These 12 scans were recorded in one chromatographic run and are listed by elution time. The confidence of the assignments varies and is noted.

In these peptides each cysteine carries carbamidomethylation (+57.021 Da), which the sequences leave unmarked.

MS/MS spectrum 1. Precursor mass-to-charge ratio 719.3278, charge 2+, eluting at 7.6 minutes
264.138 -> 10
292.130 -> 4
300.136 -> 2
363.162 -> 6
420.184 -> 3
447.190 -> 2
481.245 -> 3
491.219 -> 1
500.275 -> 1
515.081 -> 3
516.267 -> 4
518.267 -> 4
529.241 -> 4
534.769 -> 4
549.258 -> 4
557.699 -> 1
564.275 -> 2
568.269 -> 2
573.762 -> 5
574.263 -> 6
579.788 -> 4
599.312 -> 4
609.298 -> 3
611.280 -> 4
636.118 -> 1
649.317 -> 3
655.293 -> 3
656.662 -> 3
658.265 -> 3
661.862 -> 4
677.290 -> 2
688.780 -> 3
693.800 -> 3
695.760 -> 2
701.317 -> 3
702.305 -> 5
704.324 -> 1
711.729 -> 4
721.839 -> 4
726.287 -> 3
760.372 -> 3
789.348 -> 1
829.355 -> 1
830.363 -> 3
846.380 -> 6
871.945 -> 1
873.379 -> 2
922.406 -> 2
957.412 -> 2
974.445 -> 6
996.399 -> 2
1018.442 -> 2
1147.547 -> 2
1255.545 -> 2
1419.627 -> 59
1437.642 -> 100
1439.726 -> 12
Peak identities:
516.267	y(4)
846.380	y(7) +QSD
974.445	y(8) +Q
573.762	y(10)²⁺ +AT
655.293	y(11)²⁺ +Y
292.130	b(2) +QY
363.162	b(3) +A
922.406	b(8)
829.355	y(7)-NH3
957.412	y(8)-NH3
529.241	y(9)-H2O²⁺
447.190	b(4)-NH3
574.263	b(5)-H2O
789.348	b(7)-H2O
264.138	a(2)
1437.642	precursor
Peptide: QYATQQSDFHGR [almost certain, 99%]
Taxon: Akkermansia muciniphila
Precursor neutral mass: 1436.641 Da

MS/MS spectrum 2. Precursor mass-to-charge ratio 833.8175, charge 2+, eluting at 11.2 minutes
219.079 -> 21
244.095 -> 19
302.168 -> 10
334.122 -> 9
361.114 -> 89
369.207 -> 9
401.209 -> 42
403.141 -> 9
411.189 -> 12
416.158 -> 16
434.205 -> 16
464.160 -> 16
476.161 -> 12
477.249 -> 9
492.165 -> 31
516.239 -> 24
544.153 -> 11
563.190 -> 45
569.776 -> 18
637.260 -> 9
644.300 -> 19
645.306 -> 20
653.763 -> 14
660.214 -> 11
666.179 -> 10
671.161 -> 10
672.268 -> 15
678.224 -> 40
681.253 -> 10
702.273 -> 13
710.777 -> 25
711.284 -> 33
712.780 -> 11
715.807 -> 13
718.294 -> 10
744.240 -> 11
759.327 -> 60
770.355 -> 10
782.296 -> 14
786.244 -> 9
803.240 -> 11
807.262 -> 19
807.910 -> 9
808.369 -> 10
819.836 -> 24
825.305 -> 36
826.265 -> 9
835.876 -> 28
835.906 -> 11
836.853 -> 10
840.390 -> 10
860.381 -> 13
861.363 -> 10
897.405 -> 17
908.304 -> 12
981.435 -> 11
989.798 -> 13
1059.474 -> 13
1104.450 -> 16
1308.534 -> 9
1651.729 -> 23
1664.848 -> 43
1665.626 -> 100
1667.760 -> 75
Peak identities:
401.209	y(3) +PER
516.239	y(4) +D
644.300	y(6) +GA
759.327	y(7) +D
860.381	y(8) +T
1104.450	y(10) +DE
653.763	y(12)²⁺ +MA
710.777	y(13)²⁺ +N
361.114	b(3) +DMN
492.165	b(4) +M
563.190	b(5) +A
678.224	b(6) +D
807.262	b(7) +E
908.304	b(8) +T
702.273	y(13)-NH3²⁺
660.214	b(6)-H2O
219.079	a(2)
464.160	a(4)
825.305	precursor-NH3²⁺
711.284	y(13)²⁺ M+1
Peptide: DMNMADETDGADPER [almost certain, 99%]
Taxon: Akkermansia muciniphila
Precursor neutral mass: 1665.620 Da

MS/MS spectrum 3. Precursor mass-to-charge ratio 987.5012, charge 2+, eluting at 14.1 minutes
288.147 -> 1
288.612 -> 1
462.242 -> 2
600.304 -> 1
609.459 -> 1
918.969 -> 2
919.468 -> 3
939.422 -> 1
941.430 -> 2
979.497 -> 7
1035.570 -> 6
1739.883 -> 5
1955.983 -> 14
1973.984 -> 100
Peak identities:
1035.570	y(10)
1739.883	y(17)
918.969	y(18)²⁺ +P
462.242	b(5)
939.422	b(9)
288.147	b(3)-H2O
1973.984	precursor
919.468	y(18)²⁺ M+1
Peptide: HPAGVFQSDPAASGHNLLR [about even, 60%]
Precursor neutral mass: 1972.988 Da

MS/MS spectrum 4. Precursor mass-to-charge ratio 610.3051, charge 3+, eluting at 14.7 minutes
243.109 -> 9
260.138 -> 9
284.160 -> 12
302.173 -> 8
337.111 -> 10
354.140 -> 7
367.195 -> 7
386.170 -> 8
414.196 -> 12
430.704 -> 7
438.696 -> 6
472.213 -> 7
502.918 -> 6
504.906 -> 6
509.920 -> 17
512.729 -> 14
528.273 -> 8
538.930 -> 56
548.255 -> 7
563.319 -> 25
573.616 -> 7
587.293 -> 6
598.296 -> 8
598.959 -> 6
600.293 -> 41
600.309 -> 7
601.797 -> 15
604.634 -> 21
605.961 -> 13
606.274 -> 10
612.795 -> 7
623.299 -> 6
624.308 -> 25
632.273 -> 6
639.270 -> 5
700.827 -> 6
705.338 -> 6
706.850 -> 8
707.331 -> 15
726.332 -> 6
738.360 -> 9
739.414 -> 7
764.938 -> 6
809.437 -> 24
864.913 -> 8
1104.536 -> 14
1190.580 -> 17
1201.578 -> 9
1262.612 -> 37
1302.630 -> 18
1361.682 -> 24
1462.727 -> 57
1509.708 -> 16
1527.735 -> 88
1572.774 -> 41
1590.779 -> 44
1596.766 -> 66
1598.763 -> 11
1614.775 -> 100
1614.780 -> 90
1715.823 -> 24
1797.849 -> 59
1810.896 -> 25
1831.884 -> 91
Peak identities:
367.195	y(3) +GYK
563.319	y(5) +PV
430.704	y(7)²⁺ +CH
1104.536	y(9) +ML
1201.578	y(10) +P
1302.630	y(11) +T
1527.735	y(13) +PQ
509.920	y(13)³⁺
1614.775	y(14) +S
538.930	y(14)³⁺
1715.823	y(15) +T
302.173	b(3) +LTS
1462.727	b(13)
706.850	y(12)-H2O²⁺
707.331	y(12)-NH3²⁺
1509.708	y(13)-H2O
1596.766	y(14)-H2O
284.160	b(3)-H2O
604.634	precursor-NH3³⁺
414.196	internal TSPQ
639.270	internal PMLCH
Peptide: LTSPQTPMLCHPVGYK [almost certain, 99%]
Taxon: Akkermansia muciniphila
Precursor neutral mass: 1827.893 Da

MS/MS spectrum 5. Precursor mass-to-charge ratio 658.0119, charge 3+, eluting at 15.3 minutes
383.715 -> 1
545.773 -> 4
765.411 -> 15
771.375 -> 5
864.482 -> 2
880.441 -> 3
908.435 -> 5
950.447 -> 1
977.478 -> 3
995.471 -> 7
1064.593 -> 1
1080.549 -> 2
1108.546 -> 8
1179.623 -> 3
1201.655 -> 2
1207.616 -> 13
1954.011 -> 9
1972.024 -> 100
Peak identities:
765.411	y(7)
864.482	y(8) +V
1064.593	y(10) +SL
1201.655	y(11) +H
771.375	b(6)
908.435	b(7) +H
995.471	b(8) +S
1108.546	b(9) +L
1207.616	b(10) +V
545.773	b(9)-H2O²⁺
880.441	a(7)
1080.549	a(9)
1179.623	a(10)
1972.024	precursor
Peptide: TRPWTEHSLVPVYSATK [highly likely, 90%]
Taxon: Akkermansia muciniphila
Precursor neutral mass: 1971.014 Da

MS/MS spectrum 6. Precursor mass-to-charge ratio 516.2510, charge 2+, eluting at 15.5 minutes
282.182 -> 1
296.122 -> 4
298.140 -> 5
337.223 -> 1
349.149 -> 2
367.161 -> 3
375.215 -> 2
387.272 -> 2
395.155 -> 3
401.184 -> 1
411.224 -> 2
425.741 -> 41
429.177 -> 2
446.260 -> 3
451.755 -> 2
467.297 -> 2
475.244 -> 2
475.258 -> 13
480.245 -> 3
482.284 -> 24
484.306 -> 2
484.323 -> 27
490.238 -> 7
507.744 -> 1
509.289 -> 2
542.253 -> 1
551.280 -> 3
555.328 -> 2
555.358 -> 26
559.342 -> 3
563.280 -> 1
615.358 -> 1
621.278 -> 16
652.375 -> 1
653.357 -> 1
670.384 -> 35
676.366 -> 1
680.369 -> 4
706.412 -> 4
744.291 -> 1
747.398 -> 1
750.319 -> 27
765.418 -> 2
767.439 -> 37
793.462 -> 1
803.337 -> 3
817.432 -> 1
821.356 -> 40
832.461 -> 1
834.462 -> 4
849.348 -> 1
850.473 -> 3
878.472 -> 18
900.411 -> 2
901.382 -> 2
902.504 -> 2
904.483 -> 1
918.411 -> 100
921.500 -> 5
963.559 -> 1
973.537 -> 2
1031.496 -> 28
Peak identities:
490.238	y(3) +WER
621.278	y(4) +M
750.319	y(5) +E
821.356	y(6) +A
918.411	y(7) +P
282.182	b(3) +LPA
411.224	b(4) +E
901.382	y(7)-NH3
1031.496	precursor
298.140	internal PAE
429.177	internal PAEM
Peptide: LPAEMWER [almost certain, 99%]
Taxon: Akkermansia muciniphila
Precursor neutral mass: 1030.487 Da

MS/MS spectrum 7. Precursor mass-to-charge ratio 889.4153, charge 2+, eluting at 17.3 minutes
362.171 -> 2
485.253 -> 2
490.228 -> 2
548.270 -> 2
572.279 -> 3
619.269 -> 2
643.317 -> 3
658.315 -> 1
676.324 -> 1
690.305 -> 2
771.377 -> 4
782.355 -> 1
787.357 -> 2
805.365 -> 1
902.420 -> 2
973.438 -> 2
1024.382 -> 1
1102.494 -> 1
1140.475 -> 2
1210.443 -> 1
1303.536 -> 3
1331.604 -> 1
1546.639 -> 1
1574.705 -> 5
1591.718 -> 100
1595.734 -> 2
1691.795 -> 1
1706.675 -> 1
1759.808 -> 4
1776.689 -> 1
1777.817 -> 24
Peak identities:
485.253	y(3) +FYR
572.279	y(4) +S
643.317	y(5) +A
771.377	y(6) +Q
902.420	y(7) +M
973.438	y(8) +A
1102.494	y(9) +E
1331.604	y(11) +TQ
1591.718	y(13) +PY
548.270	b(5)
676.324	b(6) +Q
805.365	b(7) +E
1574.705	y(13)-NH3
658.315	b(6)-H2O
787.357	b(7)-H2O
1777.817	precursor
362.171	internal PYT
490.228	internal PYTQ
619.269	internal PYTQE
690.305	internal PYTQEA
Peptide: SVPYTQEAMQASFYR [almost certain, 99%]
Taxon: Akkermansia muciniphila
Precursor neutral mass: 1776.816 Da

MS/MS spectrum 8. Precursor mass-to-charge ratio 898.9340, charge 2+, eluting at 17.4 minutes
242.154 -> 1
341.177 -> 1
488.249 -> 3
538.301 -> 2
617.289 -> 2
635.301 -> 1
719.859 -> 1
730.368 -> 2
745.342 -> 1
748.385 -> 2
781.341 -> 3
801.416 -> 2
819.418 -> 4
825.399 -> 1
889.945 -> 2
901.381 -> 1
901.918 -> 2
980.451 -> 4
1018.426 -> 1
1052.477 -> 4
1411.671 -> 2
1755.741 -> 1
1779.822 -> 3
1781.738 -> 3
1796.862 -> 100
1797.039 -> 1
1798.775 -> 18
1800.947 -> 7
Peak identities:
825.399	y(15)²⁺
488.249	b(4)
745.342	b(7) +GEA
889.945	precursor-H2O²⁺
1796.862	precursor
Peptide: FPDKGEANMAAVLYDR [about even, 60%]
Precursor neutral mass: 1795.853 Da

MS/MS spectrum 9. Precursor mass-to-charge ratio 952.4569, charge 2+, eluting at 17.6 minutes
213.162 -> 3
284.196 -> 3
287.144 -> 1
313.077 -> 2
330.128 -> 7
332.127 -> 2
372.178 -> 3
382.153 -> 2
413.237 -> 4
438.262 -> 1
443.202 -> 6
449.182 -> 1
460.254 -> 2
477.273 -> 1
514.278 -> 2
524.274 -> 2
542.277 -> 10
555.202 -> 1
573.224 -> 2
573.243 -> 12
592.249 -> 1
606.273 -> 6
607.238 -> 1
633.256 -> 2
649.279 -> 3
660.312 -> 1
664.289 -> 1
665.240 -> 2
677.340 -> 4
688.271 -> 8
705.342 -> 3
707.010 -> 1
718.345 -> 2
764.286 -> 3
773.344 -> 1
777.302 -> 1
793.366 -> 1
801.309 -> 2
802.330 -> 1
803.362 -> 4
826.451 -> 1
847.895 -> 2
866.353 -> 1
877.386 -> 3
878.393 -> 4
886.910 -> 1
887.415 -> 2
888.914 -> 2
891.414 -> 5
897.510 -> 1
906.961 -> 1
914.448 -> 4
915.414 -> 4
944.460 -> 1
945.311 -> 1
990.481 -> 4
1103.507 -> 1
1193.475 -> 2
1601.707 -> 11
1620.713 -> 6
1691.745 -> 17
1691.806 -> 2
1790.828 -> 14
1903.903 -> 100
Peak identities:
573.243	y(4)
688.271	y(5) +D
914.448	y(7) +IL
1620.713	y(13)
1691.745	y(14) +A
1790.828	y(15) +V
213.162	b(2) +IV
284.196	b(3) +A
413.237	b(4) +E
542.277	b(5) +E
705.342	b(6) +Y
877.386	b(8) +GD
990.481	b(9) +I
886.910	y(15)-H2O²⁺
887.415	y(15)-NH3²⁺
524.274	b(5)-H2O
1903.903	precursor
330.128	internal AEE
Peptide: IVAEEYGDIILDEHCK [more likely than not, 70%]; or IVAEEYGEVILDEHCK [less likely, 30%]
Precursor neutral mass: 1902.899 Da

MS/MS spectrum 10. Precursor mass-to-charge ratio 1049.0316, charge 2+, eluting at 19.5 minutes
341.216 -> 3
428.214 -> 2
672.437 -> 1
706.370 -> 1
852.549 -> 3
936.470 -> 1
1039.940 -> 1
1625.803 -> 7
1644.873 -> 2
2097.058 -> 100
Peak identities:
672.437	y(6)
1625.803	y(15)
341.216	b(3) +INL
706.370	b(6) +MPH
2097.058	precursor
Peptide: INLMPHASEESTDALTVLR [about even, 60%]
Precursor neutral mass: 2096.049 Da

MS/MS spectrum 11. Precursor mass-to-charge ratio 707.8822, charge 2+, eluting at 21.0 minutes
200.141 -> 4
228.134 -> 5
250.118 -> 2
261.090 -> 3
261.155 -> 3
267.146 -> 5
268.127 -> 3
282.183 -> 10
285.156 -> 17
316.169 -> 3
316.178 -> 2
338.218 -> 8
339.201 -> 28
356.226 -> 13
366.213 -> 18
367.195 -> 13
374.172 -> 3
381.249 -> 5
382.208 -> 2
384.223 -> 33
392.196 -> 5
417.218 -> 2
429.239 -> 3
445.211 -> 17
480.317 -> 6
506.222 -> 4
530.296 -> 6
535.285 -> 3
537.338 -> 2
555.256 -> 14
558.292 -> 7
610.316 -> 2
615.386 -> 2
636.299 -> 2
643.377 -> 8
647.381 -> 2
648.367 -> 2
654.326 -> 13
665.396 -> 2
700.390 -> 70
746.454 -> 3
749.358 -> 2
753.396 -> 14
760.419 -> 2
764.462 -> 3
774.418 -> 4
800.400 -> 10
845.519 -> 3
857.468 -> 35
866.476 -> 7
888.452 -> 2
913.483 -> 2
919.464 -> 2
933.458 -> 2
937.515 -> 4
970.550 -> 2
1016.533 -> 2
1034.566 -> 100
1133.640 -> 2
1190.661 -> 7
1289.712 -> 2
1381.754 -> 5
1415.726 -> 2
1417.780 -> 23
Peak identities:
760.419	y(7)
857.468	y(8) +P
429.239	y(8)²⁺
970.550	y(9) +I
316.169	b(3) +AIM
445.211	b(4) +E
558.292	b(5) +I
417.218	a(4)
530.296	a(5)
Peptide: AIMEIPGVDQLTK [highly likely, 90%]
Taxon: Akkermansia muciniphila
Precursor neutral mass: 1413.750 Da

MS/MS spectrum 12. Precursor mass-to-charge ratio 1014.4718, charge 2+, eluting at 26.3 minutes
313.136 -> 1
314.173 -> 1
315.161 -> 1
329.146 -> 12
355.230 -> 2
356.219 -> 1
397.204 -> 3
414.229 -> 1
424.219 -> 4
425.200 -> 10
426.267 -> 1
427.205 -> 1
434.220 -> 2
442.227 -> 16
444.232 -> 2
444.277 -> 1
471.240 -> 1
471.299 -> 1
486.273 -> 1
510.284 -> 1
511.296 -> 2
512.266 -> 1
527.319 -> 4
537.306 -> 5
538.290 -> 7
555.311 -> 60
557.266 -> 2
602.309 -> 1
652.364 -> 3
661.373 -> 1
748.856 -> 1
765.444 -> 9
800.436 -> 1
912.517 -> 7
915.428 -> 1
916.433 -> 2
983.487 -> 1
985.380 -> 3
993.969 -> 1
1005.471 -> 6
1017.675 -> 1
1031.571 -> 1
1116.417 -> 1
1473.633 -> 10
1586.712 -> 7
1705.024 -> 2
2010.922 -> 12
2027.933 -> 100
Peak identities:
434.220	y(3) +MQR
985.380	y(8)
1116.417	y(9) +M
1473.633	y(12) +PIF
1586.712	y(13) +L
329.146	b(3) +QAE
442.227	b(4) +L
555.311	b(5) +L
652.364	b(6) +P
765.444	b(7) +I
912.517	b(8) +F
424.219	b(4)-H2O
425.200	b(4)-NH3
537.306	b(5)-H2O
538.290	b(5)-NH3
527.319	a(5)
1005.471	precursor-H2O²⁺
2027.933	precursor
356.219	internal ELL
Peptide: QAELLPIFMGM[Oxidation]MTDMQR [about even, 55%]; or QAELLPIFMGMM[Oxidation]TDMQR [less likely, 35%]; or QAELLPIFM[Oxidation]GMMTDMQR [less likely, 5%]
Taxon: Akkermansia muciniphila
Precursor neutral mass: 2026.929 Da

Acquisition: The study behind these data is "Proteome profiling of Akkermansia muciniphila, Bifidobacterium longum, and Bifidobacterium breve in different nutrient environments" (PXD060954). The sample originates from Akkermansia muciniphila ATCC BAA-835. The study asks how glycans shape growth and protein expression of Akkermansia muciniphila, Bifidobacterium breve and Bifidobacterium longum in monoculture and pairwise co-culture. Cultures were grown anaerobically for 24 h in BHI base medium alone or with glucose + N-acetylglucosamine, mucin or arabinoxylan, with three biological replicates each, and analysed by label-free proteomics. Conditions of this sample: strain: ATCC BAA-835; treatment: monoculture; medium: BHI base medium; material: cell pellet; time: 24 h. Protein cleavage by trypsin. The peptides were measured on timsTOF Pro.